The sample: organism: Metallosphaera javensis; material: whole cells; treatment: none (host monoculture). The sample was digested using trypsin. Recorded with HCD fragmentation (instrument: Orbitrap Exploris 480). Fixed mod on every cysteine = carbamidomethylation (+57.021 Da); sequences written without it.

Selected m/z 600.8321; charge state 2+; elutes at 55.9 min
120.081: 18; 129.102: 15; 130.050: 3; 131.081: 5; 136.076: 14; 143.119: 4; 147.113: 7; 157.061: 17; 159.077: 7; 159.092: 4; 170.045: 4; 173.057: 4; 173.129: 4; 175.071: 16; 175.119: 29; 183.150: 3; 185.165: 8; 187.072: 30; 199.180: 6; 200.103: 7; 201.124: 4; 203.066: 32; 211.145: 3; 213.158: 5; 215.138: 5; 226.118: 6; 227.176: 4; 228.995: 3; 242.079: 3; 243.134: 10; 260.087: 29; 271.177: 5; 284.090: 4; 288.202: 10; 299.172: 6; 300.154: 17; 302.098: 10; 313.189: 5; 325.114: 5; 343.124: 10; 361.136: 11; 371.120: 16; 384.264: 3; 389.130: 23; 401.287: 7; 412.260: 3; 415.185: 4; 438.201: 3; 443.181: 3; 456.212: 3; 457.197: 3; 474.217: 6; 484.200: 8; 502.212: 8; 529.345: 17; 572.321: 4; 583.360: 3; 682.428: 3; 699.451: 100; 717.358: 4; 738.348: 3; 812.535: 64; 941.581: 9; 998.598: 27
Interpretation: SDGELVAQILR
Match confidence: 99%
Mods: none
Molecular formula: C51H89N15O18
Theoretical neutral mass: 1199.6510 Da
Intensity explained: 78%
Cleavages seen: 8 of 10
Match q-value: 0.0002
Neutral mass: 1199.650 Da
Assigned peaks:
  699.451 y6
  812.535 y7
  203.066 b2
  187.072 internal GE
  260.087 b3
  175.119 y1
  998.598 y9
  389.130 b4
  529.345 y4
  300.154 internal GEL
  175.071 a2
  371.120 b4-H2O
  361.136 a4
  302.098 internal DGE
  288.202 y2
  243.134 internal EL
  941.581 y8
  185.165 internal LV-CO
  502.212 b5
  484.200 b5-H2O
  159.077 internal GE-CO
  401.287 y3
  200.103 internal AQ
  474.217 a5
  299.172 internal VAQ
  199.180 internal IL-CO
  213.158 internal LV
  271.177 y2-NH3
  215.138 internal EL-CO
  313.189 internal AQI
  284.090 internal DGE-H2O
  227.176 internal IL
  173.057 internal DG
  415.185 internal DGEL
  682.428 y6-NH3
  384.264 y3-NH3
  583.360 y5-NH3
  242.079 b3-H2O